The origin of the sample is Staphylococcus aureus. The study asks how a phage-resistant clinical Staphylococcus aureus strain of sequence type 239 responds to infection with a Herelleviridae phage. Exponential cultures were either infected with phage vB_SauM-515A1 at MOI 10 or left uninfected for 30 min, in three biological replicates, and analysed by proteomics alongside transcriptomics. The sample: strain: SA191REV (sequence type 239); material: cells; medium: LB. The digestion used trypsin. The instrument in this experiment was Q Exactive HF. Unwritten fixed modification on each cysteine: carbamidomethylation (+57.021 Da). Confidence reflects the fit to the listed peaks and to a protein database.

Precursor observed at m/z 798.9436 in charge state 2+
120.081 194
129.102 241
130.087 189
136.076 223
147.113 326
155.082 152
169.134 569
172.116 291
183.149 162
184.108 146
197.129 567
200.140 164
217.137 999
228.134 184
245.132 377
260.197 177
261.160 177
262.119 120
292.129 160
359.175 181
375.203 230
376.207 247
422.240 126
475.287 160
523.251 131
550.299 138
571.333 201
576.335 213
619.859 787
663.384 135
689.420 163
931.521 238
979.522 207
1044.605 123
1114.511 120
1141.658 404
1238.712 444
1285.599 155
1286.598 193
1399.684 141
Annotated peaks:
- 147.11: y1 +K
- 260.20: y2 +I
- 475.29: y4 +SQ
- 576.34: y5 +T
- 689.42: y6 +L
- 931.52: y8 +NQ
- 1044.61: y9 +L
- 1141.66: y10 +P
- 571.33: y10^2
- 1238.71: y11 +P
- 619.86: y11^2
- 245.13: b2 +ML
- 359.18: b3 +N
- 129.10: y1-18
- 130.09: y1-17
- 217.14: a2
- 200.14: int. LN-28
- 228.13: int. LN
- 422.24: int. LNPP
- 550.30: int. PPLNQ
- 663.38: int. PPLNQL
Candidate sequences:
1. MLNPPLNQLTSQIK, probability 0.99
Mods: none | Formula: C70H121N19O21S | Matched intensity: 59% | From protein: DNA-directed RNA polymerase subunit omega (rpoZ, P66725) | Protein's organism: Staphylococcus aureus | Precursor neutral mass: 1595.873 Da | Stretches of unproven order: M1-L2, N7-Q8, S11-Q12